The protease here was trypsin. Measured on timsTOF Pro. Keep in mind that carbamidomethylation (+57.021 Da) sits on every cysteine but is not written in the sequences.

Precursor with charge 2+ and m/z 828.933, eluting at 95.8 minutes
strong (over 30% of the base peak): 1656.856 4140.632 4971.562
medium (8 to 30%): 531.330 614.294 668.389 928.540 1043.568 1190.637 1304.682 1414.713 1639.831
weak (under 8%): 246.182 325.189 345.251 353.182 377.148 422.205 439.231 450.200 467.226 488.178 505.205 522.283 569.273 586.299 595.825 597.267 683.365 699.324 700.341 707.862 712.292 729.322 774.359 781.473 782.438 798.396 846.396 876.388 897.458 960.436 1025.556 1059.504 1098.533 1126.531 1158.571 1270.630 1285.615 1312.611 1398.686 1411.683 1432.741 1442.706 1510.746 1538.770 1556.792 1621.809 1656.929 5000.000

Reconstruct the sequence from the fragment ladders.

The precursor is at m/z 828.933, its charge is 2+, and its neutral mass is 1655.851 Da.

y ladder, starting at 19.018 for water plus a proton, read from the C-terminus:
y2 246.182: +227.164 = a gap that could be K + V
y3 345.251: +99.069 = V
y4 531.330: +186.079 = W
y5 668.389: +137.059 = H
y6 781.473: +113.084 = L/I
y7 928.540: +147.067 = F
y8 1043.568: +115.028 = D
y9 1190.637: +147.069 = F
y10 1304.682: +114.045 = N
y11 1432.741: +128.059 = Q
Step from the last y ion to MH+: 224.12 = residues left unassigned

b series | from N-terminus | start H+ (1.007):
b ion 353.182: +352.175 = residues left unassigned
b ion 467.226: +114.044 = N
b ion 614.294: +147.068 = F
b ion 729.322: +115.028 = D
b ion 876.388: +147.066 = F
b ion 1126.531: +250.143 = a gap that could be H + L/I
b ion 1312.611: +186.080 = W
b ion 1411.683: +99.072 = V
b ion 1510.746: +99.063 = V
From the final b ion to the whole peptide (MH+ minus water): 128.10 = K

These steps get as far as {224.12}QNFDFLHWVVK, leaving the gaps open. L = Leu or Ile.

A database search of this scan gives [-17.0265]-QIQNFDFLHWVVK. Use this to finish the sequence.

Gap 224.12 -> [-17.0265]-QI (224.116)
Whole peptide: calculated 1655.846 Da, measured 1655.851.

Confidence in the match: confident, 99%
Peaks accounted for: p 1656.856, y8 1043.568, y5 668.389, y10 1304.682, y4 531.330, b5 614.294, y7 928.540, y9 1190.637, b4 467.226, b3 353.182, y6 781.473, b6 729.322, y11 1432.741, b9 1126.531, y11-H2O++ 707.862, b10 1312.611, y3 345.251, b6-NH3 712.292, a5 586.299, b11 1411.683, a4 439.231, b7 876.388, y2 246.182, y8++ 522.283, QNFD internal 505.205, b12 1510.746, y8-H2O 1025.556, a9 1098.533, y9++ 595.825, b5-NH3 597.267, a3 325.189, b4-NH3 450.200, NFD internal 377.148